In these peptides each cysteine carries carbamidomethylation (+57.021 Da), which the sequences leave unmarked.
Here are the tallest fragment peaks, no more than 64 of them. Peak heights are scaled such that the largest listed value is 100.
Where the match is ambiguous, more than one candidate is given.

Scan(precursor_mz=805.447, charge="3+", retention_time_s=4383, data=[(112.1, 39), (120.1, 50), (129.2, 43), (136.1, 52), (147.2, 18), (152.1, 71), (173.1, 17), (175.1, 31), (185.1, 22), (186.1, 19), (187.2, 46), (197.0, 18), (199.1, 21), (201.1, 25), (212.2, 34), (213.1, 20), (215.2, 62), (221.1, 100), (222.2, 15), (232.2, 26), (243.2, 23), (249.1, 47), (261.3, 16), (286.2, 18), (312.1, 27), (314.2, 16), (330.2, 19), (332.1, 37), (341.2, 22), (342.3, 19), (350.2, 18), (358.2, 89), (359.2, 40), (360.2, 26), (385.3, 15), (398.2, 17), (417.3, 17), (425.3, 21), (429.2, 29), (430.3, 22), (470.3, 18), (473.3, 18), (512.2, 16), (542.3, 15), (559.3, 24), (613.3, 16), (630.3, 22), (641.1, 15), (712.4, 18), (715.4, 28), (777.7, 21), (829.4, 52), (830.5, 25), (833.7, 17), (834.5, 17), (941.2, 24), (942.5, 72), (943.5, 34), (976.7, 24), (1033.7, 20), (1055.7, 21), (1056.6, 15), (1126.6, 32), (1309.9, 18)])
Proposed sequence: TFTIANVIADLQRPTMVLAPNK isolated at M+1 (40%); alternatively TFTIANVIADLQ[Deamidated]RPTMVLAPNK (30%); alternatively TFTIAN[Deamidated]VIADLQRPTMVLAPNK (15%)
Protein match: UvrABC system protein B (uvrB, P0A8F9)
Protein positions: 46-67
Taxon: Escherichia coli
Matched peaks (best match): 221.1 = a2; 358.2 = y3; 215.2 = y4^2; 120.1 = imm. F; 249.1 = b2; 129.2 = y1-18; 332.1 = b3-18; 1126.6 = y10; 429.2 = y4; 243.2 = y2-18; 630.3 = b6-18; 341.2 = y3-17; 777.7 = y14^2; 350.2 = b3; 147.2 = y1; 261.3 = y2; 542.3 = y5

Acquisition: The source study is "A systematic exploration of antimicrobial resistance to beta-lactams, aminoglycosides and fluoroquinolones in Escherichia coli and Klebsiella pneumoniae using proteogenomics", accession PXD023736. The analysed material came from Escherichia coli. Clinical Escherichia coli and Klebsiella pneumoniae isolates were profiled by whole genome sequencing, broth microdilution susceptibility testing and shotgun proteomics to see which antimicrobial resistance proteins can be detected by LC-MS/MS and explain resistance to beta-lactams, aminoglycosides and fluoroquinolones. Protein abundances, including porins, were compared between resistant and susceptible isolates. Experimental condition: material: cell pellet; medium: Mueller-Hinton II broth; time: overnight culture. The sample was digested using trypsin. Data were collected with HCD fragmentation on Orbitrap Fusion Lumos. Fragment tolerance: 0.5 m/z.